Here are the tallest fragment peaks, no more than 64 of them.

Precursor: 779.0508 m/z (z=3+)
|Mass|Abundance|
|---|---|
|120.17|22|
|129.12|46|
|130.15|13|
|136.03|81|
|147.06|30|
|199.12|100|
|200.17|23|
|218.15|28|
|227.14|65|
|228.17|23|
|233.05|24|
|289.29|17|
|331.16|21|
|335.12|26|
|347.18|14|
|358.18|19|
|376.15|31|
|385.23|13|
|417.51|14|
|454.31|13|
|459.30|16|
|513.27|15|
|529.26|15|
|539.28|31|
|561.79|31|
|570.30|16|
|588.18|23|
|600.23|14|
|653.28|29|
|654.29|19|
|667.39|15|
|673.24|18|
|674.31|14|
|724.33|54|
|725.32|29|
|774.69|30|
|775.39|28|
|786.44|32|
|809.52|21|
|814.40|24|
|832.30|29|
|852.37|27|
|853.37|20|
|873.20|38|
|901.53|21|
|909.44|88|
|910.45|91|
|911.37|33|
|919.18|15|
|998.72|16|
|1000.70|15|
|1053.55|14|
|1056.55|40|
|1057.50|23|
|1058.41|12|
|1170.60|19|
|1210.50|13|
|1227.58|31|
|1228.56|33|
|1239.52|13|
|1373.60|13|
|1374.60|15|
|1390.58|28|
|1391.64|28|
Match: IIMTSSAAGIYGNFGQANYSAAK
Certainty: 0.99
Modifications: none; Formula: C103H159N27O33S; Share of listed intensity explained: 56%; Precursor neutral mass: 2334.131 Da
Peak labels: 120.17 immonium F, 129.12 y1-H2O, 136.03 immonium Y, 147.06 y1, 199.12 a2, 218.15 y2, 227.14 b2, 289.29 y3, 358.18 b3, 376.15 y4, 459.30 b4, 539.28 y5, 653.28 y6, 724.33 y7, 725.32 y7 iso1, 775.39 b8, 814.40 b9-H2O, 832.30 b9, 852.37 y8, 909.44 y9, 1056.55 y10, 1057.50 y10 iso1, 1170.60 y11, 1210.50 y12-NH3, 1227.58 y12, 1373.60 y13-NH3, 1390.58 y13, 1391.64 y13 iso1

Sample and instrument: The sample under study is from Xenopus laevis. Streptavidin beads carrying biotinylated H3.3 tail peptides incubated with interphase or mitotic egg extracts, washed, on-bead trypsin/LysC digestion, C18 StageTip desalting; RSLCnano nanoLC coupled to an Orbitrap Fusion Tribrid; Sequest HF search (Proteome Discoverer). Digestion protease: trypsin. The fragmentation method was HCD. Low-resolution MS/MS; allow 0.5 m/z on fragment masses.